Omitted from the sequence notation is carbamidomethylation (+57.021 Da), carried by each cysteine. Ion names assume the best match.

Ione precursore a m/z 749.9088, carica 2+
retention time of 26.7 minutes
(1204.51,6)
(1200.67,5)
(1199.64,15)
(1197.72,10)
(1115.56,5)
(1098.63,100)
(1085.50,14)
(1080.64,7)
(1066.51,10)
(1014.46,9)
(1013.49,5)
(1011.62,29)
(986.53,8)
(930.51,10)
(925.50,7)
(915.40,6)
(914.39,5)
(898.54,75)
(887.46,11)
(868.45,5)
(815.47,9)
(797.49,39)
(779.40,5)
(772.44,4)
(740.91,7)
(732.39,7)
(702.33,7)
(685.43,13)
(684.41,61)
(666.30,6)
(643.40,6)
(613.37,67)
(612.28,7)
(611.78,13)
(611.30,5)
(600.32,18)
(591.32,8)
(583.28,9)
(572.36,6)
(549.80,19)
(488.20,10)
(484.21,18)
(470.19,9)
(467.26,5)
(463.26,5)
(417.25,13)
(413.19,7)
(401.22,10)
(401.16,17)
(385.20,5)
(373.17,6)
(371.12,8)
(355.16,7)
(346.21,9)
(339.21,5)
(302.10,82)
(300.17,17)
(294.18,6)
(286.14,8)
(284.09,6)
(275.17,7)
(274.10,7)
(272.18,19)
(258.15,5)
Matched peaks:
- 275.17: y2 +QK
- 346.21: y3 +A
- 417.25: y4 +A
- 613.37: y6 +PV
- 684.41: y7 +A
- 797.49: y8 +L
- 898.54: y9 +T
- 1011.62: y10 +L
- 1197.72: y12 +VS
- 302.10: b3 +DGE
- 401.16: b4 +V
- 488.20: b5 +S
- 702.33: b7 +LT
- 258.15: y2-NH3
- 1080.64: y11-H2O
- 284.09: b3-H2O
- 470.19: b5-H2O
- 583.28: b6-H2O
- 274.10: a3
- 373.17: a4
- 740.91: prec-H2O++
- 286.14: internal GEV
- 467.26: internal PVAAQ
Ranked matches:
#1 DGEVSLTLAPVAAQK - confident
Calculated monoisotopic mass: 1497.8039 Da | Precursor error: -0.6 ppm | Intensity explained: 52% | Bonds covered: 10 of 14 | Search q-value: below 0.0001 | Source protein: PEGA domain-containing protein (MXAN_5743, Q1D0E3)

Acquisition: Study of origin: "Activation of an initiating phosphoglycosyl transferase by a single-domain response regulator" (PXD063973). The sample material stems from Myxococcus xanthus DK 1622. Recorded for this sample: strain: DK1622 background; material: cells. The protease here was trypsin. Instrument used: Orbitrap Exploris 480. Fragmentation used: HCD.